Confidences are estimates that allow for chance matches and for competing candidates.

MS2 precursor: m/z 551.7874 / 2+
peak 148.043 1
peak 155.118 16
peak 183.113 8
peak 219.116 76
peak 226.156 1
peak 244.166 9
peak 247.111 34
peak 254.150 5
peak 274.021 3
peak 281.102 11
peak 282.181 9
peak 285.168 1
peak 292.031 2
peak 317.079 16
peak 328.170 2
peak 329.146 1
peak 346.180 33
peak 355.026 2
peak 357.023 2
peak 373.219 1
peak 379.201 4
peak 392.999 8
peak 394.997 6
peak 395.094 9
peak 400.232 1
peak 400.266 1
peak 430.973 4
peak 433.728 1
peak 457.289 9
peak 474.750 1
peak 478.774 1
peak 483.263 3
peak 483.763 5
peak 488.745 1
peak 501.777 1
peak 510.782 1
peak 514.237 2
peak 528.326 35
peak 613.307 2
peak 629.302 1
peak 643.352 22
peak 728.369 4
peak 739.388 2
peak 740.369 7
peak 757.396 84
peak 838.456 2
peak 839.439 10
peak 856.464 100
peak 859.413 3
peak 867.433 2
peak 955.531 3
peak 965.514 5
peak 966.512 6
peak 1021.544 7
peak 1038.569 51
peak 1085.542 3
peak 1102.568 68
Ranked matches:
- M[Oxidation]VSHSELRK (0.90)
Modifications: oxidation on M1; Theoretical neutral mass: 1101.5601 Da; Error: +0.2 ppm; Explained intensity: 42%; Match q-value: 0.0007; Taxon: Mus musculus; Precursor neutral mass: 1101.560 Da; Order taken from the database: S3-K9
Peak identities:
- 183.113: b2-CH4SO+
- 219.116: a2+
- 247.111: b2+
- 838.456: y7-H2O+
- 839.439: y7-NH3+
- 856.464: y7+
- 955.531: y8+
- 1102.568: parent+

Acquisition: The origin of the sample is Mus musculus. Sample details: material: RNA pull-down eluate from differentiated neuronal cell lysate; extract: desthiobiotinylated RNA affinity purification. Enzymatic digestion was performed using trypsin. The instrument was Q Exactive HF. Note that fragments of known charge are reported as if singly charged.